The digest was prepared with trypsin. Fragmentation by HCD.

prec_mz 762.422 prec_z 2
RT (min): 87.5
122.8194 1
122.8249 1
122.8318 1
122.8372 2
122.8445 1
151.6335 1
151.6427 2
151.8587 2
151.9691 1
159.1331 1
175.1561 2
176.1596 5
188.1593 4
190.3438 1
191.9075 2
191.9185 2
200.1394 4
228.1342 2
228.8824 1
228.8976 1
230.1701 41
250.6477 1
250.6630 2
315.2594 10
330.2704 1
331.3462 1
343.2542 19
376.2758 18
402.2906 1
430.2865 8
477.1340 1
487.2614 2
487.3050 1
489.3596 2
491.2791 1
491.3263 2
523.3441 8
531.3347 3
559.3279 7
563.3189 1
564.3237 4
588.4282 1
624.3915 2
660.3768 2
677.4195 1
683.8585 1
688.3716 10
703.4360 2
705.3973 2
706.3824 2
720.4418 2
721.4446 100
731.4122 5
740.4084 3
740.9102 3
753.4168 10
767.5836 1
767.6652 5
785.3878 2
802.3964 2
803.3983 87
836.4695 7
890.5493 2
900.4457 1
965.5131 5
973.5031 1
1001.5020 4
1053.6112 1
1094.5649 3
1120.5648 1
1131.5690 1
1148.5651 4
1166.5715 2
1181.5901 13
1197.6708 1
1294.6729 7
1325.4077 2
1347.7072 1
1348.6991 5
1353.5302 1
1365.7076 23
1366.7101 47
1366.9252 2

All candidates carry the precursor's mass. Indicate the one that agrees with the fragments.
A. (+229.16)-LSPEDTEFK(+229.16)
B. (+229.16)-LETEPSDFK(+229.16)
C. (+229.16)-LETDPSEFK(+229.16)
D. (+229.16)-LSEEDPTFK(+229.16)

(+229.16)-LSEEDPTFK(+229.16) (D). Matched b and y ions: 8 for A, 6 for B, 8 for C and 16 for D.

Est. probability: 99%
What each peak is:
230.1701 whole tag
315.2594 a1
343.2542 b1
376.2758 y1
402.2906 a2
430.2865 b2
523.3441 y2
531.3347 a3
559.3279 b3
624.3915 y3
660.3768 a4
688.3716 b4
703.4360 y4-H2O
721.4446 y4
753.4168 precursor-H2O(2+)
785.3878 b5-H2O
803.3983 b5
836.4695 y5
900.4457 b6
965.5131 y6
973.5031 a7
1001.5020 b7
1094.5649 y7
1120.5648 a8
1148.5651 b8
1181.5901 y8